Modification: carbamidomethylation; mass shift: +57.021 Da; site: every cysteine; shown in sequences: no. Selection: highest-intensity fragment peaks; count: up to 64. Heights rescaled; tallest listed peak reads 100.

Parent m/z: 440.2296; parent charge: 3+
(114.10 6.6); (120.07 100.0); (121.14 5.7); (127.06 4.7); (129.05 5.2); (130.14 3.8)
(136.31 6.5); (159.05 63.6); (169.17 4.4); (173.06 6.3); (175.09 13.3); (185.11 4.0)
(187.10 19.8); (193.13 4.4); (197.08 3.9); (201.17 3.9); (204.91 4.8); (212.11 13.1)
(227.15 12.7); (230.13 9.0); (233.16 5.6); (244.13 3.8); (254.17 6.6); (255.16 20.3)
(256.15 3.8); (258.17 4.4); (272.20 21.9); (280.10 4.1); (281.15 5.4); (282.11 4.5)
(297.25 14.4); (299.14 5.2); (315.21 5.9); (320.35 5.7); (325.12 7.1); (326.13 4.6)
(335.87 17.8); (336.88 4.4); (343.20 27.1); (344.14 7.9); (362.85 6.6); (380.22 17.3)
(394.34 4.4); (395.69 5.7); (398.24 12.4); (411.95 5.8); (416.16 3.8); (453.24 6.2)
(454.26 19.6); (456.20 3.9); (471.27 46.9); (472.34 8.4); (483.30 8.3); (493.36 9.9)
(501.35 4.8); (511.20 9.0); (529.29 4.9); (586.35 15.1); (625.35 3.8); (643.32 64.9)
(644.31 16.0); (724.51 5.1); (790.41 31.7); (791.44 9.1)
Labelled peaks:
120.07  F immonium
159.05  a2
175.09  y1
187.10  b2
230.13  a3
254.17  y2-18
255.16  y2-17
258.17  b3
272.20  y2
297.25  b4-18
315.21  b4
343.20  y3
395.69  y7(2+)
398.24  b5-18
453.24  y4-18
454.26  y4-17
471.27  y4
472.34  y4 M+1
529.29  b6
586.35  y5
625.35  y6-18
643.32  y6
644.31  y6 M+1
790.41  y7
791.44  y7 M+1
Call: SVAGTLFGDQAPR
ID confidence: secure, 99%
Mods: none
Elemental formula: C57H91N17O19
Calculated monoisotopic mass: 1317.6677 Da
Intensity explained: 69%
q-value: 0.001
Order taken from the database: S1-V2, T5-L6

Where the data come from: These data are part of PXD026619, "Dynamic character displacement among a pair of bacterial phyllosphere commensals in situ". Species in the dataset: Rhizobium sp. Leaf68 and Sphingomonas sp. Leaf257. The sample was digested using trypsin. Fragmentation was carried out by HCD, with Orbitrap Fusion as the instrument. Fragment tolerance: 0.5 m/z.